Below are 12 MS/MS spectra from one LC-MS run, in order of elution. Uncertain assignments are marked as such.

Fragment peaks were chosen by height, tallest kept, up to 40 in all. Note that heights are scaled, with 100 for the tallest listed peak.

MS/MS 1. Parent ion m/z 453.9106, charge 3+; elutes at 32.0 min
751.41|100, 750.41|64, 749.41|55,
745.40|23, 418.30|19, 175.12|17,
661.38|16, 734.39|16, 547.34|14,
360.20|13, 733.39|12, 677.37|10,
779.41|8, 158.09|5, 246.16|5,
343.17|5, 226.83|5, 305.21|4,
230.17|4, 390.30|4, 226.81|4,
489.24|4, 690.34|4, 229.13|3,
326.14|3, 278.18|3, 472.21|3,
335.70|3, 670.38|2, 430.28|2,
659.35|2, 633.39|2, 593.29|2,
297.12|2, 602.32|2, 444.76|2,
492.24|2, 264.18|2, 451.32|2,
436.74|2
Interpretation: [TMTpro]-IHDPTTTN[Deamidated]R - moderate, 80% or something unlisted - very low, 20%
Annotation: {"175.12": "y1", "492.24": "y4", "593.29": "y5", "690.34": "y6", "418.30": "b1", "278.18": "b2^2", "670.38": "b3", "335.70": "b3^2", "158.09": "y1-17", "390.30": "a1", "305.21": "cleaved tag"}

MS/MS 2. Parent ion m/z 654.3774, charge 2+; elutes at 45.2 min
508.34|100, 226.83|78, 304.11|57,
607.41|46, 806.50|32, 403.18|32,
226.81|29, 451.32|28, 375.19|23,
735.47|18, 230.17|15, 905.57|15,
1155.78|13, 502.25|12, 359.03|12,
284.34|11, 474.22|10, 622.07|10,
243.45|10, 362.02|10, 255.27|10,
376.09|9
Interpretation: STDVVAQVGK[TMTpro] - very high, 99%
Modified residues: a TMTpro tag on K10
Elemental formula: C50[13C]7H99N13[15N]2O19
Monoisotopic mass: 1306.7417 Da
Matched intensity: 63%
Bonds covered: 7 of 9
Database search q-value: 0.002
From protein: peptidylprolyl isomerase (ppiD, Q6MRQ5)
Residues: 20-29
Annotation: {"451.32": "y1", "508.34": "y2", "607.41": "y3", "735.47": "y4", "806.50": "y5", "905.57": "y6", "304.11": "b3", "403.18": "b4", "502.25": "b5", "375.19": "a4"}

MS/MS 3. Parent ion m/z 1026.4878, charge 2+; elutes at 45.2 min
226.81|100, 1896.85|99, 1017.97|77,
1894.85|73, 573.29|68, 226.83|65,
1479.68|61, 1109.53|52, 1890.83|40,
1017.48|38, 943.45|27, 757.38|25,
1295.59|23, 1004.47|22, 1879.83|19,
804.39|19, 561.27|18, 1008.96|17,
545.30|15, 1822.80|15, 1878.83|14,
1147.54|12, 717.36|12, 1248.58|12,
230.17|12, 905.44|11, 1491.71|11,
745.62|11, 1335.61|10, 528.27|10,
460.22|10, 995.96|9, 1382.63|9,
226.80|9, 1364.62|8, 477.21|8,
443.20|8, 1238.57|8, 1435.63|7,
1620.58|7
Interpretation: [TMTpro]-N[Ammonia-loss]GNPSGEGFTSGVTNNGR - very low, 35% or [TMTpro]-NGN[Ammonia-loss]PSGEGFTSGVTNNGR - very low, 35% or something unlisted - very low, 30%
Annotation (top candidate): {"460.22": "y4", "561.27": "y5", "717.36": "y7", "804.39": "y8", "905.44": "y9", "1109.53": "y11", "1238.57": "y12", "1295.59": "y13", "1382.63": "y14", "1479.68": "y15", "573.29": "b3", "757.38": "b5", "943.45": "b7", "1147.54": "b9", "1248.58": "b10", "1335.61": "b11", "1491.71": "b13", "443.20": "y4-17", "1364.62": "y14-18", "545.30": "a3", "1017.48": "parent-18^2", "1017.97": "parent-17^2"}

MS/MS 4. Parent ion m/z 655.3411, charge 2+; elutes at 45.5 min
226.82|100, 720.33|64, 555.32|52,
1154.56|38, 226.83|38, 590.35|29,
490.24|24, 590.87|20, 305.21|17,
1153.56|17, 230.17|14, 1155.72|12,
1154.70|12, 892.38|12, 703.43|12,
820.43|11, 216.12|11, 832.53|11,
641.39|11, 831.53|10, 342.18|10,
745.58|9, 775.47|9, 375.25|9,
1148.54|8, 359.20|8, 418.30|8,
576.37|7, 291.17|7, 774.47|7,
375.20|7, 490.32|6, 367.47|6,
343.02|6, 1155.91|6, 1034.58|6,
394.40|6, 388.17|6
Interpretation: [TMTpro]-IGN[Deamidated]TEMPSR - very high, 98%
Modified residues: a TMTpro tag on the N-terminus and deamidation on N3
Elemental formula: C48[13C]7H93N13[15N]2O19S
Monoisotopic mass: 1308.6668 Da
Matched intensity: 28%
Bonds covered: 4 of 8
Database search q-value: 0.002
Annotation: {"359.20": "y3", "490.24": "y4", "720.33": "y6", "892.38": "y8", "418.30": "b1", "590.35": "b3", "820.43": "b5", "342.18": "y3-17", "305.21": "cleaved tag"}

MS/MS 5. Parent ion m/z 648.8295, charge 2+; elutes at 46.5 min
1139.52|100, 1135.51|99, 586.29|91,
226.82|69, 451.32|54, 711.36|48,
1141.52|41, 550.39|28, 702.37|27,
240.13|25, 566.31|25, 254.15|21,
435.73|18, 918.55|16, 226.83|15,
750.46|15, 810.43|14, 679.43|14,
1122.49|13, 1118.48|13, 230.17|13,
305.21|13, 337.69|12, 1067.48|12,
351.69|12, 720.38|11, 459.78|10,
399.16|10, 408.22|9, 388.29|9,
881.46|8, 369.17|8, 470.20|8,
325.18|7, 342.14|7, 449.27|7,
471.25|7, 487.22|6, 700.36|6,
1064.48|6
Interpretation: [TMTpro]-GSFDVAGD[Dehydrated]SR - very low, 20% or [TMTpro]-GSFDVAGDS[Dehydrated]R - very low, 15% or something unlisted - moderate, 65%
Annotation (top candidate): {"487.22": "y5", "586.29": "y6", "449.27": "b2", "711.36": "b4", "810.43": "b5", "881.46": "b6", "342.14": "y3-17", "399.16": "y4-17", "470.20": "y5-17", "305.21": "cleaved tag"}

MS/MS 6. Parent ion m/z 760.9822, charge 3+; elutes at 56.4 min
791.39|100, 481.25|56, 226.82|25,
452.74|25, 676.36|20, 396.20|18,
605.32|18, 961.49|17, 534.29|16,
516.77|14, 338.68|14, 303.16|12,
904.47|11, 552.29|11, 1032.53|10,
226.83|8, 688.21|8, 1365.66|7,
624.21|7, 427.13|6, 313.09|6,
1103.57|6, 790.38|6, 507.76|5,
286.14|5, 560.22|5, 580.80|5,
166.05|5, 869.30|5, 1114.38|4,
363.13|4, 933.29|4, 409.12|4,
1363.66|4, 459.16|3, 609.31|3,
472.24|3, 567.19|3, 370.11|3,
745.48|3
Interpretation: [TMTpro]-NDAADLGAAGGMGGMGGM[Oxidation]GGM[Dioxidation]M - low, 45% or [TMTpro]-NDAADLGAAGGMGGMGGM[Oxidation]GGMM[Dioxidation] - very low, 35% or [TMTpro]-NDAADLGAAGGMGGM[Oxidation]GGMGGM[Dioxidation]M - very low, 5%
Annotation (top candidate): {"313.09": "y2", "370.11": "y3", "427.13": "y4", "688.21": "y7", "933.29": "y10", "534.29": "b2", "605.32": "b3", "676.36": "b4", "791.39": "b5", "904.47": "b6", "961.49": "b7", "1032.53": "b8", "1103.57": "b9", "409.12": "y4-18", "567.19": "y6-64", "624.21": "y7-64", "869.30": "y10-64", "1114.38": "y13-64", "286.14": "internal DLG"}

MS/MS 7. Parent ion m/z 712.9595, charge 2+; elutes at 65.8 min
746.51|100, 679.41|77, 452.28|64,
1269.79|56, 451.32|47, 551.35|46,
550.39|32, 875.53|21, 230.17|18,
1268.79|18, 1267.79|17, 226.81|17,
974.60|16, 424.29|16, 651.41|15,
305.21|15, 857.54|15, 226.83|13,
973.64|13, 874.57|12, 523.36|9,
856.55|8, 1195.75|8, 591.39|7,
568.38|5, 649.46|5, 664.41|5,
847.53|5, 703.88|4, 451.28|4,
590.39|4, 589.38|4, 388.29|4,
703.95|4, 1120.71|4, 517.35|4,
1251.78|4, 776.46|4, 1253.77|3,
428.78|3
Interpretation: [TMTpro]-FVQPVVK[TMTpro] - very high, 99%
Modified residues: a TMTpro tag on the N-terminus and a TMTpro tag on K7
Elemental formula: C56[13C]14H115N11[15N]4O15
Monoisotopic mass: 1423.9048 Da
Matched intensity: 71%
Bonds covered: 6 of 6
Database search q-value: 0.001
Annotation: {"451.32": "y1", "550.39": "y2", "649.46": "y3", "746.51": "y4", "874.57": "y5", "973.64": "y6", "452.28": "b1", "551.35": "b2", "679.41": "b3", "776.46": "b4", "875.53": "b5", "974.60": "b6", "857.54": "y5-17", "424.29": "a1", "523.36": "a2", "651.41": "a3", "847.53": "a5", "703.95": "parent-18^2", "305.21": "cleaved tag"}

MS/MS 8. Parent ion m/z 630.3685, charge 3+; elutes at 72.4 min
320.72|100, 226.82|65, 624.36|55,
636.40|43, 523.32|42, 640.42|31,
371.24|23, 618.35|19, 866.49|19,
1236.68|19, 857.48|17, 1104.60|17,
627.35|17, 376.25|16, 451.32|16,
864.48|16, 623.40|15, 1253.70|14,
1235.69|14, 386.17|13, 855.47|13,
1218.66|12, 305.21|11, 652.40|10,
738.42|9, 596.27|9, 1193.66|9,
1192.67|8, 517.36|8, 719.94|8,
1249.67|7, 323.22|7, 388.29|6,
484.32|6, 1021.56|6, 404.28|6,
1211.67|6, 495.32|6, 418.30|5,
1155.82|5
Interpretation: [TMTpro]-AFLP[Oxidation]GSQIDLRPVR - very low, 35% or something unlisted - moderate, 65%
Annotation: {"371.24": "y3", "640.42": "y5", "320.72": "y5^2", "1253.70": "y11", "627.35": "y11^2", "376.25": "b1", "523.32": "b2", "636.40": "b3", "1021.56": "b7", "1249.67": "b9", "623.40": "y5-17", "738.42": "y6-17", "1235.69": "y11-18", "1236.68": "y11-17", "618.35": "y11-18^2", "495.32": "a2", "624.36": "parent-18^3", "386.17": "internal P[Oxidation]GSQ", "305.21": "cleaved tag"}

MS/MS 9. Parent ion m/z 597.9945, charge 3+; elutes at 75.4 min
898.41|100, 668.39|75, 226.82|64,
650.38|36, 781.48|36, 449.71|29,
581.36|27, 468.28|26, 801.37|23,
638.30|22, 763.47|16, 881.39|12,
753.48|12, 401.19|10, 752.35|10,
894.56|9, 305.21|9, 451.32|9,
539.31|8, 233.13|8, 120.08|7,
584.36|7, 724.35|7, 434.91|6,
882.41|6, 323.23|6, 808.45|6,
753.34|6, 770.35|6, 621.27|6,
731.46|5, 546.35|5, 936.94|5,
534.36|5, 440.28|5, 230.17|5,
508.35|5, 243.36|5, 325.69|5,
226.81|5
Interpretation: [TMTpro]-YLSLLPYTD[Dehydrated]RHQ - low, 50% or [TMTpro]-YLSLLPYT[Dehydrated]DRHQ - very low, 35% or something unlisted - very low, 15%
Annotation (top candidate): {"638.30": "y5", "801.37": "y6", "401.19": "y6^2", "898.41": "y7", "449.71": "y7^2", "468.28": "b1", "581.36": "b2", "668.39": "b3", "781.48": "b4", "894.56": "b5", "621.27": "y5-17", "881.39": "y7-17", "650.38": "b3-18", "763.47": "b4-18", "440.28": "a1", "753.48": "a4", "752.35": "internal PYTD[Dehydrated]RH", "305.21": "cleaved tag"}

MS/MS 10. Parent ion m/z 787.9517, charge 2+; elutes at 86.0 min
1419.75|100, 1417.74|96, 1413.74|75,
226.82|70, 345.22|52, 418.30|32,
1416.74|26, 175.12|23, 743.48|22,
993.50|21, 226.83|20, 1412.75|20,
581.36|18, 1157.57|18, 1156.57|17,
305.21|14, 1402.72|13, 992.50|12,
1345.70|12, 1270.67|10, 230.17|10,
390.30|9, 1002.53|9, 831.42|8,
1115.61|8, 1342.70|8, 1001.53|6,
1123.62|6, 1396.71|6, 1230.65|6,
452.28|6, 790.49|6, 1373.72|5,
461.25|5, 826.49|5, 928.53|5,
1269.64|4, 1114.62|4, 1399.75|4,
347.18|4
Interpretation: [TMTpro]-FYTDLGLLTAR selected as M+1 - moderate, 80% or something unlisted - very low, 20%
Annotation: {"175.12": "y1", "743.48": "y7", "452.28": "b1", "831.42": "b4", "1001.53": "b6", "1114.62": "b7", "305.21": "cleaved tag", "1002.53": "b6 isotope"}

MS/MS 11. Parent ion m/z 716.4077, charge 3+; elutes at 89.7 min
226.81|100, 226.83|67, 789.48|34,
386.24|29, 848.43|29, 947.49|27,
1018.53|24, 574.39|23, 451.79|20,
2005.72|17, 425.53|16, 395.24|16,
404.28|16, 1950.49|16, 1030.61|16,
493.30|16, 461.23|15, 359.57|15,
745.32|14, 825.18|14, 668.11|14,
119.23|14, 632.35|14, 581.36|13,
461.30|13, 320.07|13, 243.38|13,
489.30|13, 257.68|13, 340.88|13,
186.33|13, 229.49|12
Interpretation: [TMTpro]-GVLTNLGAVAVDTGIFT[Dehydrated]GR - very low, 30% or something unlisted - moderate, 70%
Annotation: {"632.35": "y6", "848.43": "y8", "947.49": "y9", "1018.53": "y10", "461.30": "b2", "574.39": "b3", "789.48": "b5", "1030.61": "b8"}

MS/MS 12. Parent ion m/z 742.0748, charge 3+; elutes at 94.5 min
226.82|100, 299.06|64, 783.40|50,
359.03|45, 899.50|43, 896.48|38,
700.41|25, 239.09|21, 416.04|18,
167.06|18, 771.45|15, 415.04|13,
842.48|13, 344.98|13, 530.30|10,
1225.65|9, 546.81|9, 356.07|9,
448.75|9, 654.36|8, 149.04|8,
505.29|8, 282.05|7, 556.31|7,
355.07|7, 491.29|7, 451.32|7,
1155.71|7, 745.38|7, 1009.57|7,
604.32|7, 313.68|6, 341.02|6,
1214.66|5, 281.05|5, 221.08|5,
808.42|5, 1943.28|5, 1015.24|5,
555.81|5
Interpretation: [TMTpro]-WYELLTDVGAAGLNQLR selected as M+1 - very high, 99%
Modified residues: a TMTpro tag on the N-terminus
Elemental formula: C95[13C]7H160N24[15N]2O29
Monoisotopic mass: 2222.2020 Da
Matched intensity: 35%
Bonds covered: 11 of 16
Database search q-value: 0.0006
From protein: Tyrosine--tRNA ligase (tyrS, Q6MNQ2)
Residues: 263-279
Annotation: {"530.30": "y4", "700.41": "y6", "771.45": "y7", "842.48": "y8", "899.50": "y9", "491.29": "b1", "654.36": "b2", "783.40": "b3", "896.48": "b4", "1009.57": "b5", "1225.65": "b7", "313.68": "y5-17^2"}

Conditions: Digestion: trypsin. Instrument | Orbitrap Fusion Lumos.